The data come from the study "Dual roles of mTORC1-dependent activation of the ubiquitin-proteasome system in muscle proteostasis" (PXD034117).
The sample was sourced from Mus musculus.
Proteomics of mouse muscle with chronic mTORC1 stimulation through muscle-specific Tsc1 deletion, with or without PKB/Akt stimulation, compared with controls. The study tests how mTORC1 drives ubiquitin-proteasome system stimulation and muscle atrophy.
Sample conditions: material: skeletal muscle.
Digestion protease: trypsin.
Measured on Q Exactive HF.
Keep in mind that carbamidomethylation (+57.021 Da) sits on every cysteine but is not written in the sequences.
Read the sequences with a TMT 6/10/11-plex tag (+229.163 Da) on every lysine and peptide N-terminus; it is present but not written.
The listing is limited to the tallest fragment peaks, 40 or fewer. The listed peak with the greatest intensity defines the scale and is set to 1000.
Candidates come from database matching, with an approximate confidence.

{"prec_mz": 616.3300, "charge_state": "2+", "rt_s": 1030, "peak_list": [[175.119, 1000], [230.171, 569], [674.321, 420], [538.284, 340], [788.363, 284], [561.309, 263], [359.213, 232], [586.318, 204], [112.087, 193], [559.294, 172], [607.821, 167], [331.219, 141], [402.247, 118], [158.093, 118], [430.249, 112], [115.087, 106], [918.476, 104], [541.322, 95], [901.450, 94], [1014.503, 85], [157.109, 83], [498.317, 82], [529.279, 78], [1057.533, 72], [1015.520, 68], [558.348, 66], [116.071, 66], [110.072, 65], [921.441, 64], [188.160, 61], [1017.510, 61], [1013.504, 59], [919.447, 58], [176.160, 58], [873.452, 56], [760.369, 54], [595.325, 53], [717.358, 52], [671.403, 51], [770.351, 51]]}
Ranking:
1. EAEDNLRR	90%
Precursor mass error: -5.3 ppm | Intensity explained: 66% | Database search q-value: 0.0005 | Measured neutral mass: 1230.645 Da | Residues the ladder does not order: none
Annotation:
- 175.119: y1
- 230.171: tag ion
- 674.321: b4
- 788.363: b5
- 359.213: b1
- 112.087: immonium R-NH3
- 559.294: b3
- 607.821: p-NH3²⁺
- 331.219: y2
- 158.093: y1-NH3
- 430.249: b2
- 541.322: y4-NH3
- 901.450: b6
- 157.109: y1-H2O
- 529.279: b7²⁺
- 558.348: y4
- 873.452: y7
- 760.369: a5
- 770.351: b5-H2O